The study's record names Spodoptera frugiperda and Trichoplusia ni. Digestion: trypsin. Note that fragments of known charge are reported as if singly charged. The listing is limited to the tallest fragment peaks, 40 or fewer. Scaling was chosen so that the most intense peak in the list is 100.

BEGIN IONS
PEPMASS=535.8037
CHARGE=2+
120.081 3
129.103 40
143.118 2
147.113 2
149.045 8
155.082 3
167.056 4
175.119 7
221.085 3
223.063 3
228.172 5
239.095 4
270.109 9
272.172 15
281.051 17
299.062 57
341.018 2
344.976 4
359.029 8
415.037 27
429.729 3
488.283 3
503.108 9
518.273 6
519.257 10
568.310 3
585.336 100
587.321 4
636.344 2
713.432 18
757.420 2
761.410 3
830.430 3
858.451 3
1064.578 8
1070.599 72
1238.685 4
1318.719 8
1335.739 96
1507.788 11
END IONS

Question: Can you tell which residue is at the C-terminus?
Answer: Arginine, written R.

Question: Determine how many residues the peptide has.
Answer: It has 9 residues.

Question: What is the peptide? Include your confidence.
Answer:
1) [-17.0265]-QFVKPAIER (prob. 99%)

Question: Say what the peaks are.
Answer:
y1	175.119
y4	488.283
y5	585.336
y6	713.432
y5-NH3	568.310
b6-H2O	636.344
precursor	1070.599
imm F	120.081

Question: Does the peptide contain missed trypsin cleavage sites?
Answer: No missed sites.

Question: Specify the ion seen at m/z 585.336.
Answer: m/z 585.336 corresponds to y5, i.e. the last 5 residues (PAIER), charge 1+.

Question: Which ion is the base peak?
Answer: Identity of m/z 585.336: y5 - the last 5 residues (PAIER), charge 1+.

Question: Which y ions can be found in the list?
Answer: y1, y4, y5 and y6.